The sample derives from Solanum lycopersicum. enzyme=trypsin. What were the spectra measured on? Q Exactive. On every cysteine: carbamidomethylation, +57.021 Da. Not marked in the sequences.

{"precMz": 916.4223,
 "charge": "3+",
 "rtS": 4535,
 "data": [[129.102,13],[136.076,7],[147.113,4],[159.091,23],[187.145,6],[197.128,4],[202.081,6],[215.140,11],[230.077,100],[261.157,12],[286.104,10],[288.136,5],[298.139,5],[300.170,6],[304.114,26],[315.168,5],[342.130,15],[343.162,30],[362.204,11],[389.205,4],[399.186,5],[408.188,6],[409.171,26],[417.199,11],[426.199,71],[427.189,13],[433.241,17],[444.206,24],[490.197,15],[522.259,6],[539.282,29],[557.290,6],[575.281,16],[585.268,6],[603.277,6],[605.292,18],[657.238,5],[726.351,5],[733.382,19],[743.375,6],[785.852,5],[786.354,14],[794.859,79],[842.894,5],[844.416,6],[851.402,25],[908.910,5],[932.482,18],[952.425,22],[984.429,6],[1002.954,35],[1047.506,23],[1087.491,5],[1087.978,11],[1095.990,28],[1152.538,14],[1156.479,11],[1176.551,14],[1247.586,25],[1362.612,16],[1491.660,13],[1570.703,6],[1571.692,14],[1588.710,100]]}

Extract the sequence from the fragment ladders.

A neutral mass of 2746.245 Da follows from the precursor at m/z 916.4223 with charge 3+.

y ladder from the C-terminus, baseline water + proton = 19.018:
y1 147.113: +128.095 = K
y2 261.157: +114.044 = N
y3 362.204: +101.047 = T
y4 433.241: +71.037 = A
y6 605.292: +172.051 = perhaps D + G (order unknown)
y7 733.382: +128.090 = K
y9 932.482: +199.100 = perhaps A + Q (order unknown)
y10 1047.506: +115.024 = D
y11 1176.551: +129.045 = E
y12 1247.586: +71.035 = A
y13 1362.612: +115.026 = D
y14 1491.660: +129.048 = E
y15 1588.710: +97.050 = P
The last y ion falls 1158.54 short of MH+, which corresponds to a gap (residues unknown)

b series, read from the N-terminus, starting from a proton (1.007):
b2 230.077: +229.070 = perhaps D + N (order unknown)
b3 343.162: +113.085 = L/I
b4 444.206: +101.044 = T
b5 557.290: +113.084 = L/I
b6 743.375: +186.085 = W
b7 844.416: +101.041 = T

Across the two ladders, b 844.416 to the complement of y 1588.710: 315.13 = perhaps E + W (order unknown)

So far the sequence reads [229.070 Da]LTLWT[315.13 Da]PEDAED[199.100 Da]K[172.051 Da]ATNK, with masses in place of the unread parts. L is written for L/I.

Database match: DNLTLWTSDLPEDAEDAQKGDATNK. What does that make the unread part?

229.070 = DN (calculated 229.070)
315.13 = SDL (calculated 315.143)
199.100 = AQ (calculated 199.096)
172.051 = GD (calculated 172.048)
Peptide mass: 2746.257 Da (calculated).

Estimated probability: 0.99
Peaks accounted for: b2+ (230.077) | y15+ (1588.710) | y15++ (794.859) | b4-H2O+ (426.199) | y19++ (1002.954) | b3+ (343.162) | b5-H2O+ (539.282) | y20++ (1095.990) | int TSD (304.114) | y12+ (1247.586) | y16++ (851.402) | b4+ (444.206) | immonium W (159.091) | y10+ (1047.506) | y18++ (952.425) | y7+ (733.382) | y9+ (932.482) | y6+ (605.292) | y4+ (433.241) | y13+ (1362.612) | int WTSD (490.197) | int PED (342.130) | y15-NH3++ (786.354) | y11+ (1176.551) | y21++ (1152.538) | b4-NH3+ (427.189) | y1-H2O+ (129.102) | y14+ (1491.660) | y2+ (261.157) | y3+ (362.204) | int LT (215.140) | int TSDL (417.199) | int TSD-H2O (286.104) | b6+ (743.375) | b5+ (557.290) | int LW (300.170) | int LT-CO (187.145) | y15-H2O+ (1570.703) | b7+ (844.416) | a2+ (202.081) | y20-NH3++ (1087.491) | int PEDAED (657.238) | y16-NH3++ (842.894) | y17++ (908.910) | int WT (288.136) | y15-H2O++ (785.852) | a3+ (315.168) | b6-NH3+ (726.351) | y1+ (147.113) | int LT-H2O (197.128)